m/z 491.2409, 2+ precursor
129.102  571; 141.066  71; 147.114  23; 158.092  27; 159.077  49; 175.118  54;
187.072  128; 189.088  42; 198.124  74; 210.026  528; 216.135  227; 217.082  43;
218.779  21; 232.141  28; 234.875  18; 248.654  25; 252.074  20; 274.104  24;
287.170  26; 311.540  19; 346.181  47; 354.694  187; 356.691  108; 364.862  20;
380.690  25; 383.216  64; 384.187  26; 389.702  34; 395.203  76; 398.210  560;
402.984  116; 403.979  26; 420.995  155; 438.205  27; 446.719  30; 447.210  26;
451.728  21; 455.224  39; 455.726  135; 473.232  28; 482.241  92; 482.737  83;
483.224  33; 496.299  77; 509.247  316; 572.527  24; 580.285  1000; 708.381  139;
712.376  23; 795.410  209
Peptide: ADSKANYGR
Reliability: 99%
Close rivals: none found
Mass error: -0.3 ppm
Backbone bonds with an ion: 8 of 8
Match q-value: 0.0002
Observed mass: 980.467 Da
Peaks accounted for: 175.118 [y1], 232.141 [y2], 395.203 [y3], 509.247 [y4], 580.285 [y5], 708.381 [y6], 354.694 [y6²⁺], 795.410 [y7], 398.210 [y7²⁺], 455.726 [y8²⁺], 187.072 [b2], 274.104 [b3], 473.232 [b5], 158.092 [y1-NH3], 346.181 [y6-NH3²⁺], 446.719 [y8-H2O²⁺], 447.210 [y8-NH3²⁺], 384.187 [b4-H2O], 455.224 [b5-H2O], 159.077 [a2], 482.241 [p-H2O²⁺], 198.124 [internal SK-H2O], 216.135 [internal SK], 287.170 [internal SKA]

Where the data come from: Cleaved with trypsin. Instrument used: LTQ Orbitrap Elite. Fragmentation used: HCD.